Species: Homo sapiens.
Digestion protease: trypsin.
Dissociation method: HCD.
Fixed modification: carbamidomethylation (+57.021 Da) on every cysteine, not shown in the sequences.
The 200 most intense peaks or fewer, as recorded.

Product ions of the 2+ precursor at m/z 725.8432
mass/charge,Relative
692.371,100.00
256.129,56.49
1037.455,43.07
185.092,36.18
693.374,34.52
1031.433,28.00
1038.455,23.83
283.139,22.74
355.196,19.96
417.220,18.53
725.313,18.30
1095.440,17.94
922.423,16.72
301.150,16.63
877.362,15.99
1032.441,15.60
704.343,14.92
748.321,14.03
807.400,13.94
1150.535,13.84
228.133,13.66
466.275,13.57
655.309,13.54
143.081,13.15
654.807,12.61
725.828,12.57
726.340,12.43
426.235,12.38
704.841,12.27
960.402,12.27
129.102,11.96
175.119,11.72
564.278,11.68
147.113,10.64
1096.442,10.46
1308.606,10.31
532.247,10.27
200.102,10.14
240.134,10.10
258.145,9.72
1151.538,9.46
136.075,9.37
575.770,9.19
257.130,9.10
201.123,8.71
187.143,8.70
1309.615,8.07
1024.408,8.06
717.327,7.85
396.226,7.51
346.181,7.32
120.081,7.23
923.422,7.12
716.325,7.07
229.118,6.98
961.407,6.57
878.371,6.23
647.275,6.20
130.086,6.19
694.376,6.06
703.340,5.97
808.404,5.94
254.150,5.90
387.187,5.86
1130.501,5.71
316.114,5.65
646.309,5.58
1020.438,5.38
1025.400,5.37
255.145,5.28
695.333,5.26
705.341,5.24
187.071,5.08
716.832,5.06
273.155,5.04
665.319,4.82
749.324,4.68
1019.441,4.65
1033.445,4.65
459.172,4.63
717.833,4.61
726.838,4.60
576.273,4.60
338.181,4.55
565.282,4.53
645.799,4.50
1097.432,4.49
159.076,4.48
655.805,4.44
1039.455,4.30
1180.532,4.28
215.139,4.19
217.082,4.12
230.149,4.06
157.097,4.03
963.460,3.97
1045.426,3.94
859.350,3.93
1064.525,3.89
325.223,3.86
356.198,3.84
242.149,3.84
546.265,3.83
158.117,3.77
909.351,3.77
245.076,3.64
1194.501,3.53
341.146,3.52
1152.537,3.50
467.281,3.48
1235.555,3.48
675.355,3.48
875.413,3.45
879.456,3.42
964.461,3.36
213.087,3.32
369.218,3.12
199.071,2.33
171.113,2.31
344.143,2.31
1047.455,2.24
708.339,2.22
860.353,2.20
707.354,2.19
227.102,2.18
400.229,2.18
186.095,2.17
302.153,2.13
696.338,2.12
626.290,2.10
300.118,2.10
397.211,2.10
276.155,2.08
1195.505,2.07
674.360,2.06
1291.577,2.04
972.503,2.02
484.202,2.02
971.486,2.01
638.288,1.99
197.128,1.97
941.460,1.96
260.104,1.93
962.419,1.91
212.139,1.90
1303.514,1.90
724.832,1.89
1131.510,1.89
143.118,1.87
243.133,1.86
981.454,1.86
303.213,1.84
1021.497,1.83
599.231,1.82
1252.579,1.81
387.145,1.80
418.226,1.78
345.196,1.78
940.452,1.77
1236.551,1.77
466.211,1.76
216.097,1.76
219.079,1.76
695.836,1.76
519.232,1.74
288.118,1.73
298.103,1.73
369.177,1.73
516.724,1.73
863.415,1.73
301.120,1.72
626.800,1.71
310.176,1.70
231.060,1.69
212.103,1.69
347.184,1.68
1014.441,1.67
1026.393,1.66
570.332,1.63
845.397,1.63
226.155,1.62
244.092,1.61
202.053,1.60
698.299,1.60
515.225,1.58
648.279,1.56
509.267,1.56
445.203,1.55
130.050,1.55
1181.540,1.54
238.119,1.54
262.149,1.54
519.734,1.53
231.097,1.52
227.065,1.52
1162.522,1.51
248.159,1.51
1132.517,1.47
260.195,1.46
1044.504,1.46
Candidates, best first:
  (carb)-VGTIDDDPEYRK [confident, 99%]
Modifications: carbamylation on the N-terminus; Chemical formula: C61H95N17O24; Mass error: -1.2 ppm; Share of listed intensity explained: 40%; Backbone bonds with an ion: 10 of 11; Order not shown by the fragments: P8-E9
Identified fragments: 692.371: y5 | 1037.455: y8 | 693.374: y5 iso1 | 1038.455: y8 iso1 | 283.139: b3-18 | 922.423: y7 | 301.150: b3 | 807.400: y6 | 1150.535: y9 | 466.275: y3 | 655.309: y11(2+) iso1 | 143.081: b1 | 654.807: y11(2+) | 129.102: y1-18 | 147.113: y1 | 1308.606: y11 | 200.102: b2 | 1151.538: y9 iso1 | 136.075: imm. Y | 575.770: y9(2+) | 1309.615: y11 iso1 | 717.327: precursor-17(2+) | 396.226: b4-18 | 923.422: y7 iso1 | 130.086: y1-17 | 694.376: y5 iso2 | 808.404: y6 iso1 | 387.187: internal GTID | 1020.438: y8-17 | 273.155: a3 | 1019.441: y8-18 | 459.172: internal IDDD | 717.833: precursor-17(2+) iso1 | 576.273: y9(2+) iso1 | 645.799: y11-18(2+) | 655.805: y11(2+) iso2 | 1039.455: y8 iso2 | 546.265: internal PEYR | 1152.537: y9 iso2 | 467.281: y3 iso1 | 344.143: internal IDD | 302.153: b3 iso1 | 626.290: y10(2+) | 674.360: y5-18 | 1291.577: y11-17 | 303.213: y2 | 519.232: y8(2+) | 519.734: y8(2+) iso1